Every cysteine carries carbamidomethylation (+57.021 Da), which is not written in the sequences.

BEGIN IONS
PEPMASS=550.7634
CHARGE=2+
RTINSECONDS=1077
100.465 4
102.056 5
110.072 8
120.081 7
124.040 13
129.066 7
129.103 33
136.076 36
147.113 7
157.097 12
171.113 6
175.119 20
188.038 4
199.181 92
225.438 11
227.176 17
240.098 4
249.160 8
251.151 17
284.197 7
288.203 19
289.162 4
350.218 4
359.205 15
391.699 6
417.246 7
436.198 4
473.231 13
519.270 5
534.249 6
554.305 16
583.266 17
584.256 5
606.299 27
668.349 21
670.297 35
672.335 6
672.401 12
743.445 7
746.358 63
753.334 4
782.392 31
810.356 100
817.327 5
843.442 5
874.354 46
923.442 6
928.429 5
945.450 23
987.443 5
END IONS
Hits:
  LLGM[+15.9949]SFM[+15.9949]NR - 0.99
Mass error: -2.9 ppm
Share of listed intensity explained: 48%
Bond coverage: 8 of 8
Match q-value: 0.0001
Precursor neutral mass: 1099.512 Da
Order taken from the database: none
What each peak is:
175.119  y1
289.162  y2
436.198  y3
583.266  y4
670.297  y5
817.327  y6
874.354  y7
987.443  y8
227.176  b2
284.197  b3
519.270  y4-CH4SO
606.299  y5-CH4SO
753.334  y6-CH4SO
810.356  y7-CH4SO
923.442  y8-CH4SO
199.181  a2
120.081  immonium F

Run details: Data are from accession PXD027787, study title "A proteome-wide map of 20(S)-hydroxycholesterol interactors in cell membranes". The biological material was derived from Mus musculus. The sample: strain: NIH3T3; material: cell lysate; extract: biotinylated 20(S)-hydroxycholesterol probe pulldown. Protease for the digest: trypsin. Which fragmentation method? HCD.